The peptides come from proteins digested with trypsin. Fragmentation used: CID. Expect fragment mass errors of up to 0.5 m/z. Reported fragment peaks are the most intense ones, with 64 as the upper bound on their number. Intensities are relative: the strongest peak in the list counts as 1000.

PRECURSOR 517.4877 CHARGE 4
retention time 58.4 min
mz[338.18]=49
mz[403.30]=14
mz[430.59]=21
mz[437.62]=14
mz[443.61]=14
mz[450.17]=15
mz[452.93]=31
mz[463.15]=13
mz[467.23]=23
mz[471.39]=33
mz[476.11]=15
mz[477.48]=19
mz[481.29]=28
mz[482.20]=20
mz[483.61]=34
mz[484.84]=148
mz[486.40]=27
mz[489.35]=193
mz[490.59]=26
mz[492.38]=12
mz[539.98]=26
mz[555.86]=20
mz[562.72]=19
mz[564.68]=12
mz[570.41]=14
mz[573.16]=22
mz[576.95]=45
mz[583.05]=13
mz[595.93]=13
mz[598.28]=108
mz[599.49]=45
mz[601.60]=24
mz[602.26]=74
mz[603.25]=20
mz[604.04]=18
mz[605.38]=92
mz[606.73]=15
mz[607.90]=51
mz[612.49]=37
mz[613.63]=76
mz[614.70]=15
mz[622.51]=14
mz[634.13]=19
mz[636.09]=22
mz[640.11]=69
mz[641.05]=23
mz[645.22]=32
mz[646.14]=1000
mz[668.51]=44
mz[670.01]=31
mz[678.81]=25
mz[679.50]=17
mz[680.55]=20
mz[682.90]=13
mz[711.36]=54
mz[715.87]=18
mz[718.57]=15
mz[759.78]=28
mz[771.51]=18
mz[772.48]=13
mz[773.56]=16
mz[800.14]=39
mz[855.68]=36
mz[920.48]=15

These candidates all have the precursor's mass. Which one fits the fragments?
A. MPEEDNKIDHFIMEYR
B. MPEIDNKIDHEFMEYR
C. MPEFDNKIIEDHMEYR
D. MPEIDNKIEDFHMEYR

MPEEDNKIDHFIMEYR, option A.

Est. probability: 99%
Fragment annotation: 646.14 is y15+++; 489.35 is y11+++ or y7-H2O++; 484.84 is b12-H2O+++; 598.28 is y4+; 605.38 is b10++; 602.26 is b5+; 711.36 is y5+; 338.18 is y2+; 612.49 is y9++; 678.81 is b11++; 467.23 is y3+; 603.25 is b5+ 13C